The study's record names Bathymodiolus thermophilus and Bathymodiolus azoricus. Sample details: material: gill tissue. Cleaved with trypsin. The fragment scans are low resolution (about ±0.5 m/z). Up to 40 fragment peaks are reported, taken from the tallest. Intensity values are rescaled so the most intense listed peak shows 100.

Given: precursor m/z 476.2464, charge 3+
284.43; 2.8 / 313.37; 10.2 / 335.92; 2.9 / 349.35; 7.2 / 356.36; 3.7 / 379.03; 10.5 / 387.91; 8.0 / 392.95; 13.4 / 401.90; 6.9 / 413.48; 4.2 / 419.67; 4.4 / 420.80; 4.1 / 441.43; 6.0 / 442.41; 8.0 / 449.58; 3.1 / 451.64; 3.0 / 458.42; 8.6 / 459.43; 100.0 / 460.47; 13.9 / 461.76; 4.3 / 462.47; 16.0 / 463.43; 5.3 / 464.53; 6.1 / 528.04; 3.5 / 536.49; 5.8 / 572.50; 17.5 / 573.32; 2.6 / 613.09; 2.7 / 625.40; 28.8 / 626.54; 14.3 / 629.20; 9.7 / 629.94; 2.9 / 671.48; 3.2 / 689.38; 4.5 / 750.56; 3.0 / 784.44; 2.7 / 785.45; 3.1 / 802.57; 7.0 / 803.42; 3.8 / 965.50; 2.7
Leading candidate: GGLQMDSLYITTK
Est. probability: 0.99
Modifications: none; Mass error: +0.0 ppm; Intensity explained: 65%; Bonds covered: 6 of 12; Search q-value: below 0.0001; Neutral mass: 1425.717 Da; Residues the ladder does not order: G1-Q4, M5-D6, T11-K13
Peak annotations: 349.35 -> y3 | 462.47 -> y4 | 625.40 -> y5 | 313.37 -> y5^2 | 413.48 -> y7^2 | 536.49 -> y9^2 | 356.36 -> b4 | 689.38 -> b7 | 802.57 -> b8 | 401.90 -> b8^2 | 965.50 -> b9 | 671.48 -> b7-H2O | 784.44 -> b8-H2O | 392.95 -> b8-H2O^2 | 459.43 -> a5 | 463.43 -> y4 M+1 | 626.54 -> y5 M+1 | 803.42 -> b8 M+1